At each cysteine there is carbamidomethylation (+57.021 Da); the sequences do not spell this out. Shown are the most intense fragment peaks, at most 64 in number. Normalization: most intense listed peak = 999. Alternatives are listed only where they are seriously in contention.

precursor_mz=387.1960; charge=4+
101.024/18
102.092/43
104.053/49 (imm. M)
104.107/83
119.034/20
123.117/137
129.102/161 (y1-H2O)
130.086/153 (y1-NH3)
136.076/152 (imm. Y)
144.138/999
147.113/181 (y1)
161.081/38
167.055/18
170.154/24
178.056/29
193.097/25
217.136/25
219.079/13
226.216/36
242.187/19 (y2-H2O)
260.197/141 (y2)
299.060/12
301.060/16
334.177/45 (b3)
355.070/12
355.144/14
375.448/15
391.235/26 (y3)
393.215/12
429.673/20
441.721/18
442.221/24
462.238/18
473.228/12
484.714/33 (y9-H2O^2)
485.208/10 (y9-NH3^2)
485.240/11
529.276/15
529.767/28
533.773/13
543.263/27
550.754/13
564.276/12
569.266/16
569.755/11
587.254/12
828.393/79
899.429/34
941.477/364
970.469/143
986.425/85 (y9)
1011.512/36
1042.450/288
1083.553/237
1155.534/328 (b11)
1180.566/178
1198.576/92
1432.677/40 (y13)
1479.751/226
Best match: IGYLLGLNSADMLK with a calcium ion in place of two protons (+37.947 Da); the site is not settled
Chance of being right: 40%

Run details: The sample under study is from Danio rerio. Proteins were digested with trypsin. MS instrument: Q Exactive. These are deconvoluted peaks, so an ion of higher charge, the precursor included, can appear at its 1+ m/z.